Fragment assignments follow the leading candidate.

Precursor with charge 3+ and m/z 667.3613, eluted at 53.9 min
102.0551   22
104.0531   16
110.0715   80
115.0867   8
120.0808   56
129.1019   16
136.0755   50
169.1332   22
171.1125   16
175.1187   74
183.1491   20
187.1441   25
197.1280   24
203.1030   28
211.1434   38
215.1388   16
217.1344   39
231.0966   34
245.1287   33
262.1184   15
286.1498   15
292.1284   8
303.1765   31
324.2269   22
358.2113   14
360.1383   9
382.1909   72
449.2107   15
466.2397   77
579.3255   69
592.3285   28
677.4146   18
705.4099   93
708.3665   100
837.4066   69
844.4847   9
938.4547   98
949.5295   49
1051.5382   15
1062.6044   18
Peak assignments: 708.3665 y5, 938.4547 y7, 705.4099 b6, 110.0715 immonium H, 466.2397 y3, 175.1187 y1, 382.1909 b3, 837.4066 y6, 579.3255 y4, 120.0808 immonium F, 136.0755 immonium Y, 949.5295 b8, 217.1344 a2, 211.1434 internal PL, 231.0966 internal TE, 245.1287 b2, 303.1765 y2, 203.1030 internal TE-CO, 592.3285 b5, 187.1441 internal LT-CO, 197.1280 internal LT-H2O, 324.2269 internal PLL, 102.0551 immonium E, 183.1491 internal PL-CO, 677.4146 a6, 1062.6044 b9, 215.1388 internal LT, 104.0531 immonium M, 1051.5382 y8, 449.2107 y3-NH3, 286.1498 y2-NH3, 358.2113 internal LPF, 360.1383 internal TEE, 292.1284 internal YQ
Putative peptide: LMHPLLPFLTEELYQR (prob. 0.99)
Error: +1.0 ppm | Share of listed intensity explained: 94% | Backbone bonds with an ion: 12 of 15 | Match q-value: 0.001 | Source protein: valine--tRNA ligase (PCOR1329_LOCUS55337, A0ABN9V7H4) | Location: 852-867 | Precursor neutral mass: 1999.062 Da

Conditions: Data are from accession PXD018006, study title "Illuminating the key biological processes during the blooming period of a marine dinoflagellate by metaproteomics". Species: Prorocentrum donghaiense. Trypsin digestion, Strata-X C18 desalting, high-pH reversed-phase fractionation into 10 fractions, each analysed twice by nano-LC-MS/MS on a Q Exactive HF, data-dependent top-30 acquisition, label-free. Sample details: material: cells (field phytoplankton); setting: coastal sea, dinoflagellate bloom area; extract: tryptic peptides, high-pH reversed-phase fraction. Digested with trypsin. MS2 spectra: HCD, acquired on Q Exactive HF.